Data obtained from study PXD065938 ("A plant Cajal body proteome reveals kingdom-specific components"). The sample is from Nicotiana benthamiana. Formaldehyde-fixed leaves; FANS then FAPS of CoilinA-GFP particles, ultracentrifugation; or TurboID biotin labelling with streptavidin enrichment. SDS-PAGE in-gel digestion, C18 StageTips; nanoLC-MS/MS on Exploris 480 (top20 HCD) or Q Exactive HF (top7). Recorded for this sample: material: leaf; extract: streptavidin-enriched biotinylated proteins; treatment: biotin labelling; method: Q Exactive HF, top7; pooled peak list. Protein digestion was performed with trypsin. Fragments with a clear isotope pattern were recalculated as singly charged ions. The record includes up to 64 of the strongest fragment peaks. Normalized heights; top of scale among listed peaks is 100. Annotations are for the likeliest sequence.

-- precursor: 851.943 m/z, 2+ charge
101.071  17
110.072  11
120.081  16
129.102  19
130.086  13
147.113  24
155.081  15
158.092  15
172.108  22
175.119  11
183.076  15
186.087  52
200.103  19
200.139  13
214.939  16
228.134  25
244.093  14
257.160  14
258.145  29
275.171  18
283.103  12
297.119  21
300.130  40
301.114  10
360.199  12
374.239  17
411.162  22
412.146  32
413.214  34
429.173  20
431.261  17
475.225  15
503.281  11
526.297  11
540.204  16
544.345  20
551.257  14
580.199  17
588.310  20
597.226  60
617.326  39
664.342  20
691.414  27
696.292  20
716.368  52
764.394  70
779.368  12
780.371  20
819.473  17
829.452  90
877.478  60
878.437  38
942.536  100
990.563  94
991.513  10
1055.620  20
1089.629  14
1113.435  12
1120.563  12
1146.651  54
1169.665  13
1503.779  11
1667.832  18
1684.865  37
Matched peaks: 101.071 (a1) | 120.081 (imm. F) | 129.102 (y1-H2O) | 130.086 (y1-NH3) | 147.113 (y1) | 158.092 (int. AN-CO) | 172.108 (a2) | 183.076 (b2-NH3) | 186.087 (int. AN) | 200.103 (b2) | 200.139 (int. VQ-CO) | 228.134 (int. VQ) | 244.093 (int. DQ) | 257.160 (y2-H2O) | 258.145 (y2-NH3) | 275.171 (y2) | 297.119 (b3-NH3) | 301.114 (int. AND) | 374.239 (y3) | 411.162 (b4-H2O) | 412.146 (b4-NH3) | 429.173 (b4) | 503.281 (y4) | 540.204 (b5-NH3) | 597.226 (b6-NH3) | 617.326 (y5) | 696.292 (b7-NH3) | 764.394 (y6) | 877.478 (y7) | 990.563 (y8) | 1089.629 (y9) | 1146.651 (y10) | 1503.779 (y13)
Possible sequences:
1) QANDQGVLLFNEVQK (prob. 0.99)
Chemical formula: C74H119N21O25; Calculated mass: 1701.8686 Da; Explained intensity: 54%; Cleavages seen: 12 of 14; Neutral mass: 1701.871 Da; Order taken from the database: Q1-A2, N3-D4